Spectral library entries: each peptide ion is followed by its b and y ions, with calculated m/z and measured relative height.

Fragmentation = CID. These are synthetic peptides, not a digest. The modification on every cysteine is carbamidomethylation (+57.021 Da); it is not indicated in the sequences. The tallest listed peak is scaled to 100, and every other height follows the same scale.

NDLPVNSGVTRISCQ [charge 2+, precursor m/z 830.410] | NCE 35
307.107  5% = y2
343.161  19% = b3
394.139  11% = y3
440.214  2% = b4
507.223  8% = y4
539.282  2% = b5
577.302  2% = b11(2+)
633.844  2% = b12(2+)
653.325  3% = b6
659.333  100% = y12(2+)
663.324  11% = y5
677.360  2% = b13(2+)
715.875  43% = y13(2+)
740.357  6% = b7
757.375  23% = b14(2+)
764.372  22% = y6
773.388  2% = y14(2+)
797.379  1% = b8
863.440  5% = y7
896.447  4% = b9
920.462  17% = y8
997.495  4% = b10
1007.494  14% = y9
1121.537  19% = y10
1153.596  16% = b11
1220.605  3% = y11
1266.680  29% = b12
1317.658  64% = y12
1353.712  16% = b13
1513.743  3% = b14

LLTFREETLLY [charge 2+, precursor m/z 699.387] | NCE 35
227.175  1% = b2
295.165  9% = y2
328.223  2% = b3
408.249  1% = y3
495.766  6% = b8(2+)
509.297  3% = y4
535.779  2% = y8(2+)
552.308  39% = b9(2+)
586.303  5% = y9(2+)
608.850  100% = b10(2+)
631.393  2% = b5
642.845  3% = y10(2+)
760.435  2% = b6
889.478  8% = b7
990.525  9% = b8
1070.552  1% = y8
1103.609  43% = b9
1171.599  3% = y9
1216.694  10% = b10

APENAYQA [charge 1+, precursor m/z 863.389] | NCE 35
298.140  3% = b3
381.177  3% = y3
412.183  27% = b4
483.220  45% = b5
566.257  8% = y5
646.283  73% = b6
695.299  3% = y6
774.342  100% = b7
792.352  13% = y7

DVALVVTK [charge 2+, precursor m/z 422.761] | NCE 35
215.103  37% = b2
248.160  2% = y2
286.140  8% = b3
347.229  3% = y3
399.224  6% = b4
446.297  9% = y4
498.292  3% = b5
559.381  13% = y5
597.361  2% = b6
630.419  100% = y6

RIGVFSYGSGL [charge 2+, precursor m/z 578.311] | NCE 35
189.123  37% = y2
270.192  6% = b2
276.155  13% = y3
287.179  2% = b5(2+)
327.214  2% = b3
333.177  37% = y4
412.227  7% = b7(2+)
426.282  84% = b4
440.737  9% = b8(2+)
484.253  19% = b9(2+)
496.240  71% = y5
512.764  73% = b10(2+)
573.351  37% = b5
583.272  2% = y6
660.383  58% = b6
730.341  57% = y7
823.446  100% = b7
829.409  2% = y8
880.468  44% = b8
886.430  9% = y9
967.500  85% = b9
1024.521  40% = b10

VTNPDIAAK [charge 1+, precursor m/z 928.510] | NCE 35
289.187  6% = y3
315.166  4% = b3
402.271  38% = y4
412.219  5% = b4
517.298  3% = y5
527.246  13% = b5
614.351  100% = y6
640.330  26% = b6
711.367  35% = b7
728.394  36% = y7
782.404  32% = b8
829.441  9% = y8

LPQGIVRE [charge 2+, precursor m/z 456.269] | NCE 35
211.144  4% = b2
304.162  8% = y2
339.203  4% = b3
351.201  6% = y6(2+)
382.742  7% = b7(2+)
396.224  2% = b4
399.727  100% = y7(2+)
403.230  7% = y3
509.308  3% = b5
516.314  3% = y4
573.336  23% = y5
608.377  1% = b6
701.394  19% = y6
798.447  3% = y7

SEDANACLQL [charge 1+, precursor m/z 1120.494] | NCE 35
373.245  2% = y3
403.146  3% = b4
517.189  5% = b5
533.275  20% = y4
588.226  13% = b6
604.312  8% = y5
718.355  6% = y6
748.257  20% = b7
789.392  5% = y7
861.341  51% = b8
904.419  6% = y8
989.399  100% = b9

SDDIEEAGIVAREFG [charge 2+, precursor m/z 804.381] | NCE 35
318.093  5% = b3
352.150  4% = y3
396.224  2% = y7(2+)
424.735  6% = y8(2+)
431.177  4% = b4
460.253  2% = y9(2+)
508.251  23% = y4
524.775  3% = y10(2+)
560.220  7% = b5
579.289  33% = y5
589.296  4% = y11(2+)
628.810  12% = b12(2+)
645.838  8% = y12(2+)
678.357  42% = y6
689.262  21% = b6
693.331  30% = b13(2+)
703.352  9% = y13(2+)
760.300  41% = b7
766.865  100% = b14(2+)
791.441  12% = y7
817.321  6% = b8
848.462  29% = y8
919.500  16% = y9
930.405  31% = b9
1029.474  21% = b10
1048.542  11% = y10
1100.511  14% = b11
1177.585  13% = y11
1256.612  12% = b12
1290.669  6% = y12
1385.654  18% = b13

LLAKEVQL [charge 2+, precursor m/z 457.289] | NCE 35
132.102  4% = y1
227.175  43% = b2
260.160  7% = y2
298.213  5% = b3
359.229  1% = y3
391.742  83% = b7(2+)
400.747  2% = y7(2+)
426.307  4% = b4
555.350  2% = b5
616.366  7% = y5
654.419  20% = b6
687.404  100% = y6
782.477  47% = b7
800.488  5% = y7

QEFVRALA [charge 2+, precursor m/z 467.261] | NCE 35
203.139  3% = y2
258.108  9% = b2
274.176  2% = y3
338.711  7% = y6(2+)
366.195  3% = b6(2+)
403.232  2% = y7(2+)
405.177  7% = b3
422.737  100% = b7(2+)
430.277  42% = y4
504.245  2% = b4
529.346  7% = y5
676.414  22% = y6
731.383  3% = b6